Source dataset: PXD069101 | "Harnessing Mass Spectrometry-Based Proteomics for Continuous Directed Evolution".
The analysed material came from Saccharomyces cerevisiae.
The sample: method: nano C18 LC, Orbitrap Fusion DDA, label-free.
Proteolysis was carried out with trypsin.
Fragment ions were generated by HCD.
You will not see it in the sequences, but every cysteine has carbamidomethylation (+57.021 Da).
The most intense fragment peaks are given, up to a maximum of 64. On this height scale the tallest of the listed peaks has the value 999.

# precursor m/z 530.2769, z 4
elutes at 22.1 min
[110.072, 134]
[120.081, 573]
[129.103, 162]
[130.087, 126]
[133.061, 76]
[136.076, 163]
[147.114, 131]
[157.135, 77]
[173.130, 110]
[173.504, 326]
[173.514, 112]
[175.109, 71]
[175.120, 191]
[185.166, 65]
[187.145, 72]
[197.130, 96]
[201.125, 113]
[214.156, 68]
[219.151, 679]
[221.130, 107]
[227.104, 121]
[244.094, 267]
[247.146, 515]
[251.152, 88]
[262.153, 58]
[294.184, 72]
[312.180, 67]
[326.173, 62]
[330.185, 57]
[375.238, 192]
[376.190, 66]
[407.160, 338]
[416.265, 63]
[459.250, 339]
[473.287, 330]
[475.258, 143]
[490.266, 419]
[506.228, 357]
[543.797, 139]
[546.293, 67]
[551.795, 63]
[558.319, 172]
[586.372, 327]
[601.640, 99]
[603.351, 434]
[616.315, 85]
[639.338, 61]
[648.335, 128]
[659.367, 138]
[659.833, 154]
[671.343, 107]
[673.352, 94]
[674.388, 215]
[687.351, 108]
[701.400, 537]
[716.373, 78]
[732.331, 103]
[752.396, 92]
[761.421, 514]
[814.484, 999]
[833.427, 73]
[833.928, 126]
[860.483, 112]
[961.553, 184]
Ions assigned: 147.114 = y1, 475.258 = y4, 546.293 = y5, 551.795 = y10++, 659.833 = y12++, 716.373 = y13++, 833.427 = y15++, 601.640 = y16+++, 639.338 = y17+++, 616.315 = b5, 687.351 = b6, 129.103 = y1-H2O, 130.087 = y1-NH3, 201.125 = y2-NH3, 175.109 = a2, 110.072 = imm H, 136.076 = imm Y, 833.928 = y15++ isotope
Possible sequences:
- TTLHYALSELEKDAAEQAK: 0.90
Calculated monoisotopic mass: 2117.0641 Da | Error: +6.8 ppm | Matched intensity: 16% | Cleavages seen: 10 of 18 | From protein: Hypoxanthine-guanine phosphoribosyltransferase (HPT1, Q04178) | Species: Saccharomyces cerevisiae | Order not fixed by the main ion series: S8-E9, L10-A14, E16-A18